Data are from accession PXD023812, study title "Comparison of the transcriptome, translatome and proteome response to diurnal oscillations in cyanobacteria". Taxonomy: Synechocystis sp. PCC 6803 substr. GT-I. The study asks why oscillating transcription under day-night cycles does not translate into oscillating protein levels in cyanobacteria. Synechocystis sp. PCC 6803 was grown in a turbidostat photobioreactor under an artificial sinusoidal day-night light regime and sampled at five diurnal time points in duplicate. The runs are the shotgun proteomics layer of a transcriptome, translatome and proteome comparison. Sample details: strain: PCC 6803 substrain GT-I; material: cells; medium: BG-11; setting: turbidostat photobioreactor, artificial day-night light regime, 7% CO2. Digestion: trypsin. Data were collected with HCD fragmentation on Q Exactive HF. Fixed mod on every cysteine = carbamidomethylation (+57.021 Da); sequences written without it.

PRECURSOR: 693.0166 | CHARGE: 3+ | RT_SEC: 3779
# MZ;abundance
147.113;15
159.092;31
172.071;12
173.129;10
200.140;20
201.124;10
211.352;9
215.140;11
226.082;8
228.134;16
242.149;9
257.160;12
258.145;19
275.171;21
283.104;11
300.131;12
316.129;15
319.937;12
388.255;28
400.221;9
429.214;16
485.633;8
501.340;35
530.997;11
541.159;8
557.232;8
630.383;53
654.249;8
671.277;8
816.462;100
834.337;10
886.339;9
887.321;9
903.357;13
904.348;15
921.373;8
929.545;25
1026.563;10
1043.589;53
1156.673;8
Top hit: GNQQENYSINLWELLQK - 0.99
Calculated monoisotopic mass: 2076.0276 Da | Error: +0.2 ppm | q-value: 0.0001 | Source protein: GumB protein (gumB, P73198) | Protein positions: 191-207 | Order not fixed by the main ion series: G1-N2, Q4-E5
Ions assigned: 147.113 -> y1, 159.092 -> imm W, 172.071 -> b2, 173.129 -> internal-SI-CO, 200.140 -> internal-IN-CO, 201.124 -> internal-SI, 228.134 -> internal-IN, 242.149 -> internal-LQ, 257.160 -> y2-H2O, 258.145 -> y2-NH3, 275.171 -> y2, 283.104 -> b3-NH3, 300.131 -> b3, 316.129 -> internal-WE, 388.255 -> y3, 400.221 -> y6-NH3^2, 429.214 -> internal-LWE, 501.340 -> y4, 557.232 -> b5, 630.383 -> y5, 654.249 -> b6-NH3, 671.277 -> b6, 816.462 -> y6, 834.337 -> b7, 903.357 -> b8-H2O, 904.348 -> b8-NH3, 921.373 -> b8, 929.545 -> y7, 1026.563 -> y8-NH3, 1043.589 -> y8, 1156.673 -> y9